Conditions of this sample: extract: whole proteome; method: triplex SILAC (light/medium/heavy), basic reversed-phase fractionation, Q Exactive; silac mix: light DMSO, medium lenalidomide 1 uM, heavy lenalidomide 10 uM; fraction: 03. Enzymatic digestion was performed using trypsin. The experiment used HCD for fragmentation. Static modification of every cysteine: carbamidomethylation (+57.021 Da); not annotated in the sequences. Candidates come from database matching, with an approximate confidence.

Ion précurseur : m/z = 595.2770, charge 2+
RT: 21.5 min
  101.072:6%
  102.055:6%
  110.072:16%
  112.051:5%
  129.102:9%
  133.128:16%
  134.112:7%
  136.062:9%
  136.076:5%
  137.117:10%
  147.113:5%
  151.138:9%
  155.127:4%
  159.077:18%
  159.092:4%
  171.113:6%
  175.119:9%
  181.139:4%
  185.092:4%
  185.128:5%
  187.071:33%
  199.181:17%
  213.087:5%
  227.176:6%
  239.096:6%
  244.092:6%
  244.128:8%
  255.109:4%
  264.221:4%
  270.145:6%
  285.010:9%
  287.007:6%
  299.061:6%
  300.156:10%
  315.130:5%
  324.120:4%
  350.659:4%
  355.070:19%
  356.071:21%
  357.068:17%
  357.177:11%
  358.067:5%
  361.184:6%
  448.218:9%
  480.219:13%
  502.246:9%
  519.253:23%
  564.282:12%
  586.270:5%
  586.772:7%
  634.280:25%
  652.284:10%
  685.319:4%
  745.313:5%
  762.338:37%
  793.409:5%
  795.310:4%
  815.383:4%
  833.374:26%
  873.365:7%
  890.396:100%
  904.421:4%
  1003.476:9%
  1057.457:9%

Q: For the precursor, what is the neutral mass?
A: It is 1188.539 Da, since (m/z − 1.00728) × 2 gives that value.

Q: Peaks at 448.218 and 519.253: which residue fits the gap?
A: They sit 71.035 apart, and that matches alanine (A) (residue mass 71.037).

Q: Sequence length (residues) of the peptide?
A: It has 12 residues.

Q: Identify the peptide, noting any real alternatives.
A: DALGAQN[Deamidated]ASGER
Assignment confidence: 99%

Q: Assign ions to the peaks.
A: 890.40 [y(9)], 762.34 [y(7)], 187.07 [b(2)], 833.37 [y(8)], 634.28 [y(6)], 519.25 [y(5)], 159.08 [a(2)], 357.18 [b(4)], 300.16 [b(3)], 175.12 [y(1)], 502.25 [y(10)^2], 1003.48 [y(10)], 448.22 [y(4)], 586.77 [precursor-18^2 iso1], 873.37 [y(9)-17], 361.18 [y(3)], 101.07 [imm. Q], 102.06 [imm. E], 244.09 [internal-QN[Deamidated]], 171.11 [internal-LG], 586.27 [precursor-18^2], 185.13 [internal-AL], 745.31 [y(7)-17], 315.13 [internal-AQN[Deamidated]]

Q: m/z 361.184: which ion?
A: m/z: 361.184 | Ion: y(3) | Description: the last 3 residues (GER), charge 1+

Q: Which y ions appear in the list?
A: y1, y3, y4, y5, y6, y7, y8, y9 and y10.

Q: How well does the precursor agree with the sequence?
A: Error in ppm: +2.0 (calculated m/z 595.2758).